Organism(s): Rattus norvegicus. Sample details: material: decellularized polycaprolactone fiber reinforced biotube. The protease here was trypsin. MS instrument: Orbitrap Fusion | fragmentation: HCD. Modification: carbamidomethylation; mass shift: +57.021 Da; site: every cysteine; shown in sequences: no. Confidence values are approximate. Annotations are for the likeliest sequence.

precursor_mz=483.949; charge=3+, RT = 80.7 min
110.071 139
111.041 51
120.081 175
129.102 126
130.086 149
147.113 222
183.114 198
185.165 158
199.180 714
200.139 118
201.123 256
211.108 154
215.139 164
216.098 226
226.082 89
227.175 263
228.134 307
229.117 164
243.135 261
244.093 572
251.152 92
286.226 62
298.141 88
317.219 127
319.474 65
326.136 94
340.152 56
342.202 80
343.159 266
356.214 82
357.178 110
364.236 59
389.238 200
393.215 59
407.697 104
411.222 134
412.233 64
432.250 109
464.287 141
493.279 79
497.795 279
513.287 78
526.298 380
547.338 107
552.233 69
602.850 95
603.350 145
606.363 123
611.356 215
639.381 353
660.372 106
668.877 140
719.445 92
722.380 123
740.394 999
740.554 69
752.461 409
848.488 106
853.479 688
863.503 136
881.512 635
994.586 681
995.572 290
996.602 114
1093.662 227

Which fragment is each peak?
y1+ +K = 147.113, y3+ +LE = 389.238, y4+ +H = 526.298, y5+ +L = 639.381, y6+ +L = 752.461, y7+ +E = 881.512, y8+ +L = 994.586, y8++ = 497.795, y9+ +V = 1093.662, y9++ = 547.338, y11++ +NE = 668.877, b2+ +IN = 228.134, b3+ +E = 357.178, y1-H2O+ = 129.102, y1-NH3+ = 130.086, y7-H2O+ = 863.503, y7-H2O++ = 432.250, y10-H2O++ = 602.850, y10-NH3++ = 603.350, y11-NH3++ = 660.372, b2-NH3+ = 211.108, b3-NH3+ = 340.152, a2+ = 200.139, int EVL = 342.202, int NEV = 343.159, int LLH = 364.236, int ELLH = 493.279, immonium H = 110.071

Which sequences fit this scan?
INEVLELLHLEK, near certain
Probably co-isolated: ILEFFGLK/2 at m/z 483.79, with b2+ = 227.175, y3+ = 317.219, y4+ = 464.287, y5+ = 611.356, y6+ = 740.394, y7+ = 853.479